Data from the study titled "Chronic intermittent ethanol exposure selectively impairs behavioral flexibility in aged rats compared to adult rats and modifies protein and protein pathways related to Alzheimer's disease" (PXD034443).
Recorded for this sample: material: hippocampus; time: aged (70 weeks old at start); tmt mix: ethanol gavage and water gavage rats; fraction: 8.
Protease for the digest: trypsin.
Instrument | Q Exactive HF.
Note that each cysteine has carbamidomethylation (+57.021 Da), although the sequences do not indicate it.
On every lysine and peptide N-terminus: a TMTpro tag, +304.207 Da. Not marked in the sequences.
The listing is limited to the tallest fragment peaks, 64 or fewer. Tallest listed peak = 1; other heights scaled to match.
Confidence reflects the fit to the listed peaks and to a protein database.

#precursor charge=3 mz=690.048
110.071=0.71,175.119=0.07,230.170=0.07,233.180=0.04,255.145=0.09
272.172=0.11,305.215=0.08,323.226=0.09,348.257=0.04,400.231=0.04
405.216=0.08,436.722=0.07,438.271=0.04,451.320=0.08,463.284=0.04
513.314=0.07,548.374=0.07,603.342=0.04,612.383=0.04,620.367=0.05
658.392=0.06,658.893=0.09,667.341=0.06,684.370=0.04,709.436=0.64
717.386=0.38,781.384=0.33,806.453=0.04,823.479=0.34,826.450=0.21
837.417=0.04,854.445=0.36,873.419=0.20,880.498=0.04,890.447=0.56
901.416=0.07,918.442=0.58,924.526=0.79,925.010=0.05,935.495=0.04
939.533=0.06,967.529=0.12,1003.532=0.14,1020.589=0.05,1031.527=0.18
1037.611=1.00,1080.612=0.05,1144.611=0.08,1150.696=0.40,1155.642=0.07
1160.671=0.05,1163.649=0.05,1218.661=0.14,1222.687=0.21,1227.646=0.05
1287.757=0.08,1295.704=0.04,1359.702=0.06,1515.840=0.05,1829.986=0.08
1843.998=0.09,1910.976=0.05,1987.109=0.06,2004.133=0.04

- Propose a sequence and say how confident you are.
  #1 GTM(ox)GNHLLTNPVLQPR, secure

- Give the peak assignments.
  [(110.071, "H immonium"), (175.119, "y1"), (255.145, "y2-NH3"), (272.172, "y2"), (305.215, "whole tag"), (400.231, "y3"), (438.271, "internal-PVLQ"), (463.284, "b2"), (513.314, "y4"), (603.342, "b4-CH4SO"), (612.383, "y5"), (667.341, "b4"), (684.370, "precursor-NH3+++"), (709.436, "y6"), (717.386, "b5-CH4SO"), (781.384, "b5"), (806.453, "y7-NH3"), (823.479, "y7"), (826.450, "b13-NH3++"), (854.445, "b6-CH4SO"), (890.447, "a6"), (901.416, "b6-NH3"), (918.442, "b6"), (924.526, "y8"), (967.529, "b7-CH4SO"), (1003.532, "a7"), (1020.589, "y9-NH3"), (1031.527, "b7"), (1037.611, "y9"), (1080.612, "b8-CH4SO"), (1144.611, "b8"), (1150.696, "y10"), (1227.646, "b9-H2O"), (1287.757, "y11"), (1295.704, "b10-CH4SO"), (1359.702, "b10")]

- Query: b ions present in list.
  b2, b4, b5, b6, b7, b8 and b10.